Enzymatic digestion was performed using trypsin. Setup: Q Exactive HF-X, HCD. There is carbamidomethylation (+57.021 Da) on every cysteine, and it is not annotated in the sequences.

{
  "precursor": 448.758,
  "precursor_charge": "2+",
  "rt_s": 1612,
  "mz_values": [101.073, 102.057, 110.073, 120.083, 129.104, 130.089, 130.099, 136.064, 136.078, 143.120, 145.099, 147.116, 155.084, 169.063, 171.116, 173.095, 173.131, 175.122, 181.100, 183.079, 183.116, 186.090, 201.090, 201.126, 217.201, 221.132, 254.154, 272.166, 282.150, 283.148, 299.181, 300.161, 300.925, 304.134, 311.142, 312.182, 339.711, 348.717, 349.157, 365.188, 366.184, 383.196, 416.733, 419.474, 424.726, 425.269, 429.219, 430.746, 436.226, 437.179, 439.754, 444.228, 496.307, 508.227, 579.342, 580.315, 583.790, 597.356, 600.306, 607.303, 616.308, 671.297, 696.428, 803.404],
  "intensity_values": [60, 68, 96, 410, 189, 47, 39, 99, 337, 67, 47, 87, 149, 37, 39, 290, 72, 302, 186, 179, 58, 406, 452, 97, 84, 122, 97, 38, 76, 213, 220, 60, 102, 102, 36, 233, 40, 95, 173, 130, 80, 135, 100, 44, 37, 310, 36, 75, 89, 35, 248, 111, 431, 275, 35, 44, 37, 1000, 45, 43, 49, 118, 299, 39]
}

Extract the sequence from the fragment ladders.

The precursor ion at m/z 448.758 carries charge 2+, so its neutral mass is 895.501 Da.

y series | from C-terminus | start H2O + H+ (19.018):
y1 175.122: +156.104 = R
y2 312.182: +137.060 = H
y3 425.269: +113.087 = L/I
y4 496.307: +71.038 = A
y5 597.356: +101.049 = T
y6 696.428: +99.072 = V
From the last y ion up to MH+: 200.08 = a mass that would fit A + E

Series: b; read from: N-terminus; start: a proton (1.007):
b2 201.090: +200.083 = a mass that would fit A + E
b3 300.161: +99.071 = V

These steps get as far as <200.083>VTALHR, leaving the gaps open. L stands for leucine or isoleucine, which have the same mass.

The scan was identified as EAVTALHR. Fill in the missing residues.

200.083: EA, 200.080 by calculation
Peptide mass: 895.488 Da (calculated).

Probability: 99%
Peaks accounted for: 102.06: a(1), 110.07: immonium H, 143.12: int AV-CO, 171.12: int AV, 173.10: a(2), 173.13: int VT-CO, 175.12: y(1), 183.08: b(2)-H2O, 183.12: int VT-H2O, 201.09: b(2), 201.13: int VT, 272.17: a(3), 282.15: b(3)-H2O, 299.18: y(5)²⁺, 300.16: b(3), 312.18: y(2), 339.71: y(6)-H2O²⁺, 348.72: y(6)²⁺, 383.20: b(4)-H2O, 425.27: y(3), 439.75: precursor-H2O²⁺, 496.31: y(4), 579.34: y(5)-H2O, 597.36: y(5), 696.43: y(6)